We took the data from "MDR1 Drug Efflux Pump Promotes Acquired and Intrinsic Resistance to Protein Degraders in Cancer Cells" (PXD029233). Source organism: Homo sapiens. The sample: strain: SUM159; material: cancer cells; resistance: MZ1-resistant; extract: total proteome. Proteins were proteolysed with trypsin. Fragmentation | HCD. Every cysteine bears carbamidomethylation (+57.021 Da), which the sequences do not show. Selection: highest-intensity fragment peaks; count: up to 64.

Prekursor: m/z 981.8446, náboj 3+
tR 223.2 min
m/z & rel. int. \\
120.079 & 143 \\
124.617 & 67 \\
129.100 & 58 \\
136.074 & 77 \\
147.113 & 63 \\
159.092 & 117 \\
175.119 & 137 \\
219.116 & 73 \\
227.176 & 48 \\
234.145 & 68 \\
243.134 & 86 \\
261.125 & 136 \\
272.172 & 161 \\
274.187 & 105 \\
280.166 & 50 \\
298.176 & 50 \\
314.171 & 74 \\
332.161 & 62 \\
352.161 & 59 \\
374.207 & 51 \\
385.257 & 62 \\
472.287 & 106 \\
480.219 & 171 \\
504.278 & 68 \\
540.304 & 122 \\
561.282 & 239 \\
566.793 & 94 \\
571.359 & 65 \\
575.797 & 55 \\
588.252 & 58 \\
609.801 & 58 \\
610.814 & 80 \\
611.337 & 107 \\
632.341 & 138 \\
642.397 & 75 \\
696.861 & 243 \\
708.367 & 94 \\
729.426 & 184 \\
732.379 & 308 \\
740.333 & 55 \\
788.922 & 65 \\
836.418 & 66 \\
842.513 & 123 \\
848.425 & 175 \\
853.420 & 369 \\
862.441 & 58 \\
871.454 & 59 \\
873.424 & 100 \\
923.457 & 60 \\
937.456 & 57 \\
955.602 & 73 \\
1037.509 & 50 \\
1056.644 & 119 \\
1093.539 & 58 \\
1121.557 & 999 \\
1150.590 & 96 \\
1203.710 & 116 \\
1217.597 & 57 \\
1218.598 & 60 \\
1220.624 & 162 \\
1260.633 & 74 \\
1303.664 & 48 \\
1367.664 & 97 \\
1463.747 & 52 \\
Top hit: N(+0.98)HVQPYIPSILEALM(+15.99)VPTSQGFTEVR, very likely, 95%
Monoisotopic mass: 2942.4848 Da | Mass error: +9.2 ppm | Backbone bonds with an ion: 18 of 25 | From protein: Protein Niban 2 (NIBAN2, Q96TA1) | Organism: Homo sapiens | Measured neutral mass: 2942.512 Da
Annotation: y1 +R at 175.119; y2 +V at 274.187; y4 +TE at 504.278; y6 +GF at 708.367; y7 +Q at 836.418; y8 +S at 923.457; y10 +PT at 1121.557; y10 2+ at 561.282; y11 +V at 1220.624; y11 2+ at 610.814; y12 +M(+15.99) at 1367.664; b3 +N(+0.98)HV at 352.161; b4 +Q at 480.219; b6 +PY at 740.333; b7 +I at 853.420; b9 +PS at 1037.509; b10 +I at 1150.590; b10 2+ at 575.797; b11 2+ +L at 632.341; b12 2+ +E at 696.861; b13 +A at 1463.747; b13 2+ at 732.379; b14 2+ +L at 788.922; b15 2+ +M(+15.99) at 862.441; y12-CH4SO at 1303.664; b10-H2O 2+ at 566.793; int IL at 227.176; int LE at 243.134; int PY at 261.125; int IPS-H2O at 280.166; int IPS at 298.176; int LEA at 314.171; int ALM(+15.99) at 332.161; int PYI at 374.207; int PSILE at 540.304; int PSILEA at 611.337; imm F at 120.079; imm Y at 136.074